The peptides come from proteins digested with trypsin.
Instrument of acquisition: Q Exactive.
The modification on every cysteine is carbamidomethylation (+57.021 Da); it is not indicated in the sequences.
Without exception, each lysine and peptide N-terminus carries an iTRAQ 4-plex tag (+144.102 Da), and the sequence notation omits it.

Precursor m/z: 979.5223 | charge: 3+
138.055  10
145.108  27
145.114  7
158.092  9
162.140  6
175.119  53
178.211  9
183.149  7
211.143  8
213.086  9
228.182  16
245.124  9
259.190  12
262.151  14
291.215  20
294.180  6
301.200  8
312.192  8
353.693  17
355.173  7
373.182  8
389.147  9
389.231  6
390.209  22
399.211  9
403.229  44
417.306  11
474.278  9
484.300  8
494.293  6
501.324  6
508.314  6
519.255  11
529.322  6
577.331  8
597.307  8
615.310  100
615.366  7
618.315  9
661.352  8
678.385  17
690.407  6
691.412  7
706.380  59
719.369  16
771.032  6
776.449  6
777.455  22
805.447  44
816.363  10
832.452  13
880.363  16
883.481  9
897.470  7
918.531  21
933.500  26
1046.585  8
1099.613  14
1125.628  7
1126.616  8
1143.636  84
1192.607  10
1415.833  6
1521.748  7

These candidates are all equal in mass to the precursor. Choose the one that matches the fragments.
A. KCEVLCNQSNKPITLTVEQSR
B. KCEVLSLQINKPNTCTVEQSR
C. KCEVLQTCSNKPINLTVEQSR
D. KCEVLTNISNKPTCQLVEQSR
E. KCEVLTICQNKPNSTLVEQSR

A

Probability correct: 0.99
Annotated peaks:
175.12,y1
262.15,y2
390.21,y3
519.26,y4
618.32,y5
719.37,y6
832.45,y7
933.50,y8
1046.59,y9
1143.64,y10
1415.83,y11
417.31,b1
577.33,b2
706.38,b3
353.69,b3^2
805.45,b4
403.23,b4^2
918.53,b5
1192.61,b7
1521.75,b10
897.47,b11^2
158.09,y1-NH3
245.12,y2-NH3
373.18,y3-NH3
1125.63,y10-H2O
1126.62,y10-NH3
678.39,a3
777.46,a4
183.15,PI-CO internal
211.14,PI internal
294.18,PIT-H2O internal
312.19,PIT internal
389.15,CEV internal
474.28,SNK internal
484.30,NKP internal
145.11,cleaved tag